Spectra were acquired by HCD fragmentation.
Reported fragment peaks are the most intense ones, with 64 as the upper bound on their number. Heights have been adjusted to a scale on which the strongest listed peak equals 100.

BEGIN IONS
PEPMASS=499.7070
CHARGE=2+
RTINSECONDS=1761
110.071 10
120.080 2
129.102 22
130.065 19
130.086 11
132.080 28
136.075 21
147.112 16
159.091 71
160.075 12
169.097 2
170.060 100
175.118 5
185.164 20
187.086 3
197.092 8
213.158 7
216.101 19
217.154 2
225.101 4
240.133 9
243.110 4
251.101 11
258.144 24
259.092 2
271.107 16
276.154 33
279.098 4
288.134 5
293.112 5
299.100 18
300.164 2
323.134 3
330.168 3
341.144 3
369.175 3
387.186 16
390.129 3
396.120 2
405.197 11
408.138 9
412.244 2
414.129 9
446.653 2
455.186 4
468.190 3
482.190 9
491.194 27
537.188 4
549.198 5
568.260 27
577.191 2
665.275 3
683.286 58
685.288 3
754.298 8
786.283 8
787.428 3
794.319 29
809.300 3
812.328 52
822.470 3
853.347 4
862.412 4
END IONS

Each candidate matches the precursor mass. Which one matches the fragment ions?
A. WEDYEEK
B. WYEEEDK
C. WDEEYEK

Candidate A: WEDYEEK. Totals of matched b and y ions: 6 for A, 2 for B and 4 for C.

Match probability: 99%
Labelled peaks: y1-H2O at 129.102, y1-NH3 at 130.086, immonium Y at 136.075, y1 at 147.112, immonium W at 159.091, internal-DY-CO at 251.101, y2-H2O at 258.144, internal-EE at 259.092, y2 at 276.154, internal-DY at 279.098, a2 at 288.134, internal-YE at 293.112, y3-H2O at 387.186, internal-EDY-H2O at 390.129, y3 at 405.197, internal-EDY at 408.138, prec-NH3^2 at 491.194, y4 at 568.260, y5-H2O at 665.275, y5 at 683.286, y6-H2O at 794.319, y6 at 812.328